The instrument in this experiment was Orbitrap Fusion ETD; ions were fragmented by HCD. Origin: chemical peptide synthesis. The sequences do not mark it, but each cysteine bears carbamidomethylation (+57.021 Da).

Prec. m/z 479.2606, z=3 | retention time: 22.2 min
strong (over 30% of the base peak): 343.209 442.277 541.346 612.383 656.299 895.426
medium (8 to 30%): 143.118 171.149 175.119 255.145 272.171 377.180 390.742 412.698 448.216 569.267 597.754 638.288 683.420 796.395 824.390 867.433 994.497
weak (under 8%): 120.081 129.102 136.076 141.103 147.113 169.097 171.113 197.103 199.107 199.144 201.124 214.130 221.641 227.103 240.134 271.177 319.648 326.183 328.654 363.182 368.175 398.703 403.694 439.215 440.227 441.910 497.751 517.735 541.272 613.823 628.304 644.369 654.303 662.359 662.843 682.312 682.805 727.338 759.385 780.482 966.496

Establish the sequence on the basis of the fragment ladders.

At charge 3+, a precursor m/z of 479.2606 gives a neutral mass of 1434.760 Da.

The y-ion series, read from the C-terminus, with a start of 19.018 (water plus a proton):
y1 175.119: +156.101 = R
y2 272.171: +97.052 = P
y3 343.209: +71.038 = A
y4 442.277: +99.068 = V
y5 541.346: +99.069 = V
y6 612.383: +71.037 = A
y7 683.420: +71.037 = A
End of the y ladder to MH+: 752.35 = a gap of unknown composition

b ions, from the N-terminus, starting at a proton (1.007):
b2 214.130: +213.123 = a gap that could be G + R, or N + V
b4 440.227: +226.097 = a gap that could be E + P
b5 569.267: +129.040 = E
b6 656.299: +87.032 = S
b8 824.390: +168.091 = a gap that could be A + P
b9 895.426: +71.036 = A
b10 994.497: +99.071 = V

Across the two ladders, b 656.299 to the complement of y 683.420: 97.06 = P

Putting the steps together: [213.123][226.097]ESPAAVVAPR. This is not a full sequence.

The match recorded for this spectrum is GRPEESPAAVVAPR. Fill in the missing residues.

GR weighs 213.123, for the gap of 213.123.
PE weighs 226.095, for the gap of 226.097.
Whole peptide: calculated 1434.758 Da, measured 1434.760.

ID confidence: 99%
Annotated peaks: 141.103 internal PA-CO; 143.118 internal AV-CO; 169.097 internal PA; 171.113 internal AV; 171.149 internal VV-CO; 175.119 y1; 197.103 b2-NH3; 199.107 internal PE-CO; 199.144 internal VV; 214.130 b2; 221.641 y4^2; 227.103 internal PE; 240.134 internal PAA; 255.145 y2-NH3; 271.177 y5^2; 272.171 y2; 319.648 b6-H2O^2; 326.183 y3-NH3; 328.654 b6^2; 343.209 y3; 368.175 b7-H2O^2; 377.180 b7^2; 390.742 y8^2; 403.694 b8-H2O^2; 412.698 b8^2; 439.215 b9-H2O^2; 440.227 b4; 442.277 y4; 448.216 b9^2; 497.751 b10^2; 541.272 a5; 541.346 y5; 569.267 b5; 612.383 y6; 628.304 a6; 638.288 b6-H2O; 656.299 b6; 683.420 y7; 796.395 a8; 824.390 b8; 867.433 a9; 895.426 b9; 966.496 a10; 994.497 b10